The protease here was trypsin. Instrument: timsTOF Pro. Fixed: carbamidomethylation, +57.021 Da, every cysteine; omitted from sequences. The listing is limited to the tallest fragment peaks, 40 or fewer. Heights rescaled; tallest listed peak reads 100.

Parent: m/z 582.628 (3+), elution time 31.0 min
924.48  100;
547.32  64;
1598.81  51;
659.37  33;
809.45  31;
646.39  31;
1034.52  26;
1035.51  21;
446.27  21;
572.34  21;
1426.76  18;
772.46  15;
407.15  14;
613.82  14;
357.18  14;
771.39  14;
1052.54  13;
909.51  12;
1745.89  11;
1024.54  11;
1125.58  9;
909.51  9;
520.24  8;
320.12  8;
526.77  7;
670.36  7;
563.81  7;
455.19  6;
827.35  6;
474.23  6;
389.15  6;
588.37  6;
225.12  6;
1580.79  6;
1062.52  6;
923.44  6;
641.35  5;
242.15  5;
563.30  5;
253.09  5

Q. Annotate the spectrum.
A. 1598.81 y16, 659.37 y7, 572.34 y6, 1426.76 y14, 772.46 y8, 407.15 b4, 613.82 y12^2, 771.39 y15^2, 909.51 y9, 1024.54 y10, 1125.58 y11, 520.24 b5, 320.12 b3, 670.36 y13^2, 455.19 TTDH internal, 389.15 b4-18, 1580.79 y16-18, 641.35 y7-18, 563.30 y11^2

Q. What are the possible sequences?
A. FGDSITTDHISPAGSIK (prob. 99%)

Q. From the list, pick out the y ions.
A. y6, y7, y8, y9, y10, y11, y12, y13, y14, y15 and y16.

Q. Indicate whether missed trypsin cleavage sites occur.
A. No.

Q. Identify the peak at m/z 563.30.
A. m/z 563.30 is y11^2: the last 11 residues (TDHISPAGSIK), charge 2+.